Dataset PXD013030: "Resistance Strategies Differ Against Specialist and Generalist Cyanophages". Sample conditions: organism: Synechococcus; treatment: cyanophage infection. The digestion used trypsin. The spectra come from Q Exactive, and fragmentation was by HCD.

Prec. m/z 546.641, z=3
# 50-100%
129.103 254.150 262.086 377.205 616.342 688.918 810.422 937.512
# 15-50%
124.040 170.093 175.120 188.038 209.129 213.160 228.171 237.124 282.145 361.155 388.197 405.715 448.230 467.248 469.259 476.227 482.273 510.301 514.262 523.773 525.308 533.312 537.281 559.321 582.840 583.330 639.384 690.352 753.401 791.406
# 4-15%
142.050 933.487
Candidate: (+57.02)-GM(+15.99)VLVKPGSITPHTK (0.75)
Measured neutral mass: 1636.901 Da
Fragment matches: y1-H2O 129.103 | b2 262.086 | b3 361.155 | y9(2+) 469.259 | y4 482.273 | precursor-CH4SO(3+) 525.308 | y10(2+) 533.312 | y11(2+) 582.840 | y12(2+) 639.384 | y13(2+) 688.918 | y9 937.512